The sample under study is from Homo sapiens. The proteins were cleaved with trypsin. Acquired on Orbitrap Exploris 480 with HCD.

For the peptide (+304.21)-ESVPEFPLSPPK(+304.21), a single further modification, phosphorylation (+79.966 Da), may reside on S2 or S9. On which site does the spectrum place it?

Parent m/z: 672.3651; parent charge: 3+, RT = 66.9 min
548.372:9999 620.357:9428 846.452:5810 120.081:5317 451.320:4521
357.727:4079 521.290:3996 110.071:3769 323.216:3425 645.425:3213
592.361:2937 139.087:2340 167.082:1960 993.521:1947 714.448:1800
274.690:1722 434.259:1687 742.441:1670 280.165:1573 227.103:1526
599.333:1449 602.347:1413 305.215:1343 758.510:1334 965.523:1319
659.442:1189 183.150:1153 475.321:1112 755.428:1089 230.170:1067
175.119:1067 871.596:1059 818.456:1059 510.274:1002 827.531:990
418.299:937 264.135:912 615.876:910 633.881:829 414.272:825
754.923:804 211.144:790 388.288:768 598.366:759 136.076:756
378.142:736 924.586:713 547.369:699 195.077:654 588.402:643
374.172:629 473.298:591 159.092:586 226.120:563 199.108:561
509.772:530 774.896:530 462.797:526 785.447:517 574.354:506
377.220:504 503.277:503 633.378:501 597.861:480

Putting the modification on S9 matches b2 at 521.290, b3 at 620.357 and b5 at 846.452; putting it on S2 does not. The site is S9: (+304.21)-ESVPEFPLS(+79.97)PPK(+304.21).

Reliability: 0.99
Annotated peaks:
451.32,y1 +K(+304.21)
548.37,y2 +P
274.69,y2(2+)
645.43,y3 +P
323.22,y3(2+)
434.26,b1 +(+304.21)-E
521.29,b2 +S
620.36,b3 +V
846.45,b5 +PE
993.52,b6 +F
714.45,y4-H3PO4
357.73,y4-H3PO4(2+)
827.53,y5-H3PO4
414.27,y5-H3PO4(2+)
924.59,y6-H3PO4
462.80,y6-H3PO4(2+)
503.28,b2-H2O
602.35,b3-H2O
592.36,a3
818.46,a5
965.52,a6
183.15,int. PL-CO
199.11,int. PE-CO
211.14,int. PL
227.10,int. PE
374.17,int. PEF
378.14,int. PLS(+79.97)
120.08,Imm-F
305.22,tag ion